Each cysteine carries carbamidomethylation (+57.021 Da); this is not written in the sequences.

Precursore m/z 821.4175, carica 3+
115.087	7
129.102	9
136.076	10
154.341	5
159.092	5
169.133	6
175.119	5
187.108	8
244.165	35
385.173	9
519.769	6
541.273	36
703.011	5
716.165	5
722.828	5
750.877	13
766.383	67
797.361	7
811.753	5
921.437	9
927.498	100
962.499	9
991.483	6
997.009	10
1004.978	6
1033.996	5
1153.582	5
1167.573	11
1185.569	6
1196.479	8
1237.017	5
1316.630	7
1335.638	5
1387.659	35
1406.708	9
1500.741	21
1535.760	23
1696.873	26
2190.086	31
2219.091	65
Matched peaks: no ion series assigned
Possible sequences: no confident match
Precursor neutral mass: 2461.231 Da

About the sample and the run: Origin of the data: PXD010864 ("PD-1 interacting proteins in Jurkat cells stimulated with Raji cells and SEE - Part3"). Organism(s): Homo sapiens. Experimental condition: strain: Jurkat T cells with Raji B cells; material: cell lysate; extract: Strep-Tactin affinity purification of PD-1 complexes. Proteolysis was carried out with trypsin. MS/MS acquired on Orbitrap Fusion Lumos. Fragment m/z values are singly charged equivalents where a charge could be assigned, and as recorded otherwise.